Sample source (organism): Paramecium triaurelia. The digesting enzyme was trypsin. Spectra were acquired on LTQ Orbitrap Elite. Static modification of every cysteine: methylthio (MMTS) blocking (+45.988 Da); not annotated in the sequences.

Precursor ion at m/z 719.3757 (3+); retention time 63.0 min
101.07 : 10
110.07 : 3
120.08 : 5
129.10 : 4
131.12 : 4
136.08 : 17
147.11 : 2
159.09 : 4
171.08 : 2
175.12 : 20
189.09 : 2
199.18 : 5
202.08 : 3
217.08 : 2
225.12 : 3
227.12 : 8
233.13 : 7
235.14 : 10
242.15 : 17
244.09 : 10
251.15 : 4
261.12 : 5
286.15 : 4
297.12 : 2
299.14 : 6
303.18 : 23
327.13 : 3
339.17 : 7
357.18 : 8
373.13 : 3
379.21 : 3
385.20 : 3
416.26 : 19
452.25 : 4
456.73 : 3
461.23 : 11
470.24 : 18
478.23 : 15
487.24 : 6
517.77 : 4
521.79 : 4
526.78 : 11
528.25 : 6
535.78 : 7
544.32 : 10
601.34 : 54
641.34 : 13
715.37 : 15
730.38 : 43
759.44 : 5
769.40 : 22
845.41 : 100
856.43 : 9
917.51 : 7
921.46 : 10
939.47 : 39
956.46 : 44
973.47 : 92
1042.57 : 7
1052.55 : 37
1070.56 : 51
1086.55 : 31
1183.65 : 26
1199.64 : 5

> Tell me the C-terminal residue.
R, arginine.

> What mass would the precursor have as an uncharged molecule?
In daltons, 2155.105, from (m/z − 1.00728) × 3.

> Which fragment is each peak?
y1 175.12, y2 303.18, y3 416.26, y4 544.32, y5 601.34, y6 730.38, y7 845.41, y8 973.47, y8++ 487.24, y9 1086.55, y10 1199.64, b4 528.25, b5 641.34, b6 769.40, b6++ 385.20, b7 856.43, b9 1070.56, b9++ 535.78, b10 1183.65, y2-NH3 286.15, y8-H2O++ 478.23, b8-H2O 939.47, b8-H2O++ 470.24, b9-H2O 1052.55, b9-H2O++ 526.78, a2 235.14, a9 1042.57, int(ST-H2O) 171.08, int(ST) 189.09, int(LQ) 242.15, int(QD) 244.09, int(HL) 251.15, int(LQD) 357.18, int(QDE) 373.13, int(QHL) 379.21, immonium Q 101.07, immonium H 110.07, immonium Y 136.08

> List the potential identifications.
YVQHLQSTLLQDEGQIQR (0.99)